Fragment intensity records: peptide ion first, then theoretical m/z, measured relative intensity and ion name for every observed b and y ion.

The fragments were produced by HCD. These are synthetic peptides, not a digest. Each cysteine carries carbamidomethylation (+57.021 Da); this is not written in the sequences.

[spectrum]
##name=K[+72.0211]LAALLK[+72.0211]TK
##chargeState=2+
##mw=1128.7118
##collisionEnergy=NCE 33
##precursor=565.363
# M/Z,rel_int,Ion
147.1128,10,y1
248.1605,12,y2
314.2074,23,b2
385.2445,28,b3
448.2766,21,y3
456.2816,7,b4
561.3607,19,y4
569.3657,11,b5
674.4447,14,y5
745.4818,30,y6
816.5189,100,y7
929.6030,22,y8

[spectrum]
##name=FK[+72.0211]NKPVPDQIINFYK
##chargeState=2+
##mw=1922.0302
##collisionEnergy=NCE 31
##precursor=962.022
# M/Z,rel_int,Ion
147.1128,40,y1
310.1761,21,y2
348.1918,76,b2
457.2445,10,y3
462.2347,27,b3
563.7982,9,b9²⁺
569.3006,21,y9²⁺
571.2875,42,y4
590.3297,24,b4
620.3402,10,b10²⁺
684.3715,31,y5
687.3824,4,b5
731.4086,5,y12²⁺
786.4509,32,b6
788.4301,16,y13²⁺
797.4556,13,y6
807.4379,11,b13²⁺
888.4882,3,y14²⁺
925.5142,16,y7
998.5306,3,b8
1137.5939,40,y9
1236.6624,4,y10
1333.7151,100,y11
1352.7572,14,b11
1613.8687,5,b13

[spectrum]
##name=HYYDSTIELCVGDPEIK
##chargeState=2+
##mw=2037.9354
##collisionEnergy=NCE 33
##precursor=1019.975
# M/Z,rel_int,Ion
147.1128,7,y1
260.1969,29,y2
301.1295,65,b2
389.2395,2,y3
464.1928,8,b3
486.2922,100,y4
505.2167,2,b8²⁺
561.7587,1,b9²⁺
579.2198,14,b4
601.3192,4,y5
658.3406,14,y6
666.2518,4,b5
757.4091,7,y7
767.2995,7,b6
880.3835,8,b7
917.4397,11,y8
1009.4261,18,b8
1030.5238,10,y9
1122.5103,14,b9
1159.5664,12,y10
1272.6504,5,y11
1282.5409,8,b10
1373.6981,4,y12
1381.6093,5,b11
1438.6307,2,b12
1460.7301,7,y13
1553.6577,13,b13
1575.7571,6,y14
1738.8204,12,y15
1779.7531,2,b15
1901.8837,3,y16

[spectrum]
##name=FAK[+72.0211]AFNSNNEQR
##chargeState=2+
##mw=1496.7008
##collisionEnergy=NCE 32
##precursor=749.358
# M/Z,rel_int,Ion
175.1190,70,y1
219.1128,27,b2
303.1775,35,y2
374.1726,4,y6²⁺
419.2289,100,b3
431.1941,2,y7²⁺
490.2660,9,b4
546.2631,24,y4
660.3060,9,y5
747.3380,31,y6
751.3774,3,b6
861.3809,56,y7
1008.4493,87,y8
1079.4865,76,y9
1279.6025,15,y10
1350.6396,4,y11